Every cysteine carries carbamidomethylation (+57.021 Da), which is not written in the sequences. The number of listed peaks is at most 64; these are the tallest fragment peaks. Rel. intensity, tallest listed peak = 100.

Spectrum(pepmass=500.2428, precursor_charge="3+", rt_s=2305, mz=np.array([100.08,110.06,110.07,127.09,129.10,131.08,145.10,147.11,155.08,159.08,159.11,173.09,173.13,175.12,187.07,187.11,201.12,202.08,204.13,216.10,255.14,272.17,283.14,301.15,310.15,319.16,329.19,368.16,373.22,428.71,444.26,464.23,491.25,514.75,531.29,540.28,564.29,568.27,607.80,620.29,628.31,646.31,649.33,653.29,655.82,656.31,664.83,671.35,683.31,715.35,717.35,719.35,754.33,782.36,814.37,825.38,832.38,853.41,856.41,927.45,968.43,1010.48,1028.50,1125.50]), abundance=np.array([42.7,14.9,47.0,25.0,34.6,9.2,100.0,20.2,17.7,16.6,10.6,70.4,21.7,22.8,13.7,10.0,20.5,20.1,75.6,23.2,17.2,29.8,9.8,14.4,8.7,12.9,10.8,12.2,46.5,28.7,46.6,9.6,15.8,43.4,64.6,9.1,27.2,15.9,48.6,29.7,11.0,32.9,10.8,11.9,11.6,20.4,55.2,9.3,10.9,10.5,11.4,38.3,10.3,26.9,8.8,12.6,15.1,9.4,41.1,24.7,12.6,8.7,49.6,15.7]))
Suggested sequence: VTEHTVDADSATPR (0.99)
Elemental formula: C61H99N19O25
Precursor error: +0.4 ppm
Explained intensity: 31%
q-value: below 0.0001
Residues whose order the peaks leave open: V1-T2, E3-T5
Ion assignments:
y5	531.29
imm. H	110.07
y4	444.26
y3	373.22
y6	646.31
y2	272.17
b7	782.36
y1	175.12
a2	173.13
b2	201.12
y2-NH3	255.14
b5	568.27
y8	832.38
b9	968.43
int. TEH	368.16
y7	717.35
y6-H2O	628.31
b6-H2O	649.33
b8	853.41
a5	540.28
y8-H2O	814.37

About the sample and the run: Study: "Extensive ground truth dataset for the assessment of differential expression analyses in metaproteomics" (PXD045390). Protein digestion was performed with trypsin. The instrument was Orbitrap Exploris 480, and the fragmentation method was HCD.